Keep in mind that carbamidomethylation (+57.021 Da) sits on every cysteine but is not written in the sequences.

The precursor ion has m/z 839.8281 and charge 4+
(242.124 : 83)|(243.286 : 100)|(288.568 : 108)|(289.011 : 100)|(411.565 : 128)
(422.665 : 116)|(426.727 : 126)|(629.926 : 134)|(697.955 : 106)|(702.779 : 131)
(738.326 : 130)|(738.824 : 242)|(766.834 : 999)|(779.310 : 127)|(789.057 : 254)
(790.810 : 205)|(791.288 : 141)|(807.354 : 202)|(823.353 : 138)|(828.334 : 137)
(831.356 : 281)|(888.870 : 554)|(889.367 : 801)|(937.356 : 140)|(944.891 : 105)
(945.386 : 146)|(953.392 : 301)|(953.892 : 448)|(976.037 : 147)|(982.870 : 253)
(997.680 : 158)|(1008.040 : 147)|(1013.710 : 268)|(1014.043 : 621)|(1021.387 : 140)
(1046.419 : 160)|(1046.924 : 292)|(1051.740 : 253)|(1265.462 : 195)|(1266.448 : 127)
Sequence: GFINDDDDEDEGEEDEGSDSGDSEDDVGHKK (prob. 90%)
Molecular formula: C131H190N36O68
Calculated monoisotopic mass: 3355.2516 Da
Error: +9.4 ppm
Intensity explained: 60%
Bonds covered: 9 of 30
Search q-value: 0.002
Species: Homo sapiens
Precursor neutral mass: 3355.283 Da
Residues the ladder does not order: G1-I3, N4-D5, D6-E9, D10-E11, G12-E13, S18-K31
Assignments:
697.955  y(20)^3
738.326  y(14)^2
766.834  y(15)^2
779.310  y(22)^3
831.356  y(16)^2
888.870  y(17)^2
889.367  y(17)^2+i
937.356  y(26)^3
953.392  y(18)^2
953.892  y(18)^2+i
1013.710  y(28)^3
1014.043  y(28)^3+i
1021.387  b(9)
1046.419  y(20)^2
1046.924  y(20)^2+i
1265.462  b(11)

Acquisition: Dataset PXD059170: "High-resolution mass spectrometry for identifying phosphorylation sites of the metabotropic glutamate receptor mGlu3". Derived from Homo sapiens. Purified complex denatured in urea, reduced, alkylated, Trypsin/Lys-C digested (EasyPep kit), Fe-NTA phosphopeptide enrichment; nanoLC C18 reverse phase on Orbitrap Fusion, CID fragmentation, data-dependent acquisition. The sample: strain: HEK293F; material: purified mGlu3-beta-arrestin1-scFv30 protein complex; genotype: co-expression of FLAG-mGlu3, beta-arrestin1-scFv30 and GRK2; medium: SMM293-TII expression medium; time: 48 h post-transfection; extract: Fe-NTA phosphopeptide enrichment of tryptic digest. For digestion, trypsin was used. Note that the data were acquired on Orbitrap Fusion with CID fragmentation.